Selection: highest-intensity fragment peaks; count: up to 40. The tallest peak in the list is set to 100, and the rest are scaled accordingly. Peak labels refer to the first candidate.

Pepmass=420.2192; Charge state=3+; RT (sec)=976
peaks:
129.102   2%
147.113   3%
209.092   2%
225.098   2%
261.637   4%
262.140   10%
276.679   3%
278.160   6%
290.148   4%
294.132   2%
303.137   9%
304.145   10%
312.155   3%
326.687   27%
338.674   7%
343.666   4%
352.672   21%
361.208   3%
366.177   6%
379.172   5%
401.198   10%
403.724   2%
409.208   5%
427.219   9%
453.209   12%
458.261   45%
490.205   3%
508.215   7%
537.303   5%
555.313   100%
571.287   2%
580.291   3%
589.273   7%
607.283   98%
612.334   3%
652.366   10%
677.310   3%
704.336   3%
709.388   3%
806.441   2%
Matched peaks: 147.11 y1+ +K | 262.14 y2+ +D | 361.21 y3+ +V | 458.26 y4+ +P | 555.31 y5+ +P | 278.16 y5++ | 652.37 y6+ +P | 326.69 y6++ | 709.39 y7+ +G | 806.44 y8+ +P | 403.72 y8++ | 580.29 y11++ +EHS | 366.18 b3+ +VEH | 453.21 b4+ +S | 607.28 b6+ +PG | 304.15 b6++ | 704.34 b7+ +P | 352.67 b7++ | 401.20 b8++ +P | 129.10 y1-H2O+ | 537.30 y5-H2O+ | 571.29 y11-H2O++ | 589.27 b6-H2O+ | 343.67 b7-H2O++ | 225.10 internal HS | 312.16 internal PVD | 379.17 internal HSPG | 409.21 internal PPVD
Best match: VEHSPGPPPVDK
Est. probability: 99%
Mods: none
Elemental formula: C56H87N15O18
Calculated monoisotopic mass: 1257.6354 Da
Precursor mass error: +0.3 ppm
Backbone bonds with an ion: 10 of 11
Neutral mass: 1257.636 Da
Order not fixed by the main ion series: E2-H3

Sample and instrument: Experimental condition: run type: standard. Fragmentation: HCD. Source: synthetic peptides.